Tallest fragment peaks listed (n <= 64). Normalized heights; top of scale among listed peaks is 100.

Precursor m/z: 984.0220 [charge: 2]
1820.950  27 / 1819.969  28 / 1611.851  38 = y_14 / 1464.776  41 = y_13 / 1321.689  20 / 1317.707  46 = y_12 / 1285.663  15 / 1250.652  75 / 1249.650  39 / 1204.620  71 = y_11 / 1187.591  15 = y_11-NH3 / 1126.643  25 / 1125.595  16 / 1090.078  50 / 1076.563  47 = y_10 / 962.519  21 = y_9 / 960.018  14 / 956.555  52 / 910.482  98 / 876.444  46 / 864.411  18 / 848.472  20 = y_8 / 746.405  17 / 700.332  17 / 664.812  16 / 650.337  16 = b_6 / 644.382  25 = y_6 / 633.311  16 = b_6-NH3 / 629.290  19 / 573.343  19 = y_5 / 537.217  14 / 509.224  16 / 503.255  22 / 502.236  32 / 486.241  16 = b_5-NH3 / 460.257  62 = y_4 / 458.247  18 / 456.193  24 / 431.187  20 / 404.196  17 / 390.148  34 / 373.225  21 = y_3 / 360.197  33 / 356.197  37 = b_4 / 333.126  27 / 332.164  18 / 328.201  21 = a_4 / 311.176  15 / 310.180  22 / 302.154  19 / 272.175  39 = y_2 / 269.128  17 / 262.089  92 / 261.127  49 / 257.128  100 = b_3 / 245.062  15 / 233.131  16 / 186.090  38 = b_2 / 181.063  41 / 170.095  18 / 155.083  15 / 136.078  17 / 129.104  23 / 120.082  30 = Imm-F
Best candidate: ANAVFFIQNNGFAISTPR
ID confidence: secure
Runners-up: none
Theoretical neutral mass: 1966.0061 Da; Precursor error: +11.9 ppm; Backbone bonds with an ion: 14 of 17; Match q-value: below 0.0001; Precursor neutral mass: 1966.029 Da; Order not fixed by the main ion series: A1-N2, G11-F12, P17-R18
Probably mixed in: NM[Oxidation]AGFYAPYVPGWDTHGLPIEQQLTK (3+, m/z 983.82): b_2 262.089, b_3 333.126, b_4 390.148, b_5 537.217, y_8 956.555, y_16 1819.969

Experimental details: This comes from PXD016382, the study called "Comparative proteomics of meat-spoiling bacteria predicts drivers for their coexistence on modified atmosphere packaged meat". Sample conditions: material: bacterial cells; medium: meat simulation medium; time: exponential growth phase. enzyme=trypsin. Fragmentation: HCD; instrument: Q Exactive HF-X.